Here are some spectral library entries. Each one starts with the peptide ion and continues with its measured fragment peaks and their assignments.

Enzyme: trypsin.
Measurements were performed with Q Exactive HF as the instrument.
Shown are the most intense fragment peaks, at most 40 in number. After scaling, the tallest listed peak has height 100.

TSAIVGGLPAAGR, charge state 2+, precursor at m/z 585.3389
120.081 (27)
129.102 (48)
136.076 (19)
157.133 (16) (AI-CO internal)
159.113 (10)
169.097 (15) (PA internal)
171.076 (59) (b2-H2O)
175.119 (37) (y1)
183.149 (9)
185.129 (8) (AI internal)
185.165 (51)
186.124 (7)
187.144 (9)
189.087 (11) (b2)
201.124 (13)
213.160 (23)
223.108 (15)
240.134 (16) (PAA internal)
242.113 (81) (b3-H2O)
255.144 (8)
260.124 (48) (b3)
272.171 (23)
297.156 (7) (PAAG internal)
345.214 (15) (a4)
371.240 (15)
373.206 (8) (b4)
397.217 (14)
411.236 (8)
454.240 (12) (y5-NH3)
471.267 (31) (y5)
479.152 (9)
484.326 (9)
641.371 (16) (y7)
698.394 (100) (y8)
726.464 (7)
797.463 (79) (y9)
855.500 (10)
910.539 (10) (y10)
984.545 (9)
1172.621 (8)
ID confidence: 0.90

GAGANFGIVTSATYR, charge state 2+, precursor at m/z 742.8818
120.081 (20) (Imm-F)
129.066 (20) (b2)
129.103 (21)
136.076 (50) (Imm-Y)
155.082 (11)
175.118 (16) (y1)
186.087 (33) (b3)
192.102 (52)
199.108 (55)
227.102 (40)
229.130 (12)
234.123 (12) (NF-CO internal)
237.123 (33)
243.109 (11) (GAN internal)
261.156 (30)
262.119 (11) (NF internal)
284.125 (13)
304.129 (13)
319.141 (11) (NFG internal)
326.146 (25)
332.193 (24)
354.140 (30) (b5-NH3)
413.167 (28)
473.216 (12)
479.262 (31)
501.210 (11) (b6-NH3)
526.250 (11)
594.292 (25)
597.303 (16) (y5)
693.357 (22)
698.346 (46) (y6)
797.414 (81) (y7)
806.441 (13)
807.442 (13)
910.503 (23) (y8)
967.519 (100) (y9)
992.509 (22)
993.502 (25)
1114.589 (29) (y10)
1228.631 (16) (y11)
ID confidence: 0.99